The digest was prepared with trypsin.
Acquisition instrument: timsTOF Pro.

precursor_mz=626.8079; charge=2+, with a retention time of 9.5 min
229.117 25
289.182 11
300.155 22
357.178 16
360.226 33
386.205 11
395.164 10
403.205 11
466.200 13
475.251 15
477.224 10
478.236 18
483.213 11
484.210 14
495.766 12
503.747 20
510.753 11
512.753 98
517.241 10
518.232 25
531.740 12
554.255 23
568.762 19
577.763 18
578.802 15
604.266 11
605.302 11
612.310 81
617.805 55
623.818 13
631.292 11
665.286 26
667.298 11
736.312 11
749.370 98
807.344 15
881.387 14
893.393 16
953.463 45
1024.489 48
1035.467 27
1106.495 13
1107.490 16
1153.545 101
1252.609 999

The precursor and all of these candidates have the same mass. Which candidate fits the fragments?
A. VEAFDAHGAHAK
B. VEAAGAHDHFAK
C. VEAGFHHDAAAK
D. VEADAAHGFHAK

Selected: C, VEAGFHHDAAAK.

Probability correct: 99%
Ions assigned:
- b2, 229.117
- y3, 289.182
- b3, 300.155
- b4, 357.178
- y4, 360.226
- int HDAA, 395.164
- y5, 475.251
- y9²⁺, 477.224
- y10-H2O²⁺, 503.747
- y10²⁺, 512.753
- b10²⁺, 518.232
- y11-NH3²⁺, 568.762
- y6, 612.310
- parent-H2O²⁺, 617.805
- y7, 749.370
- b8, 893.393
- y9, 953.463
- y10, 1024.489
- b10, 1035.467
- b11, 1106.495
- b11 isotope, 1107.490
- y11, 1153.545
- parent, 1252.609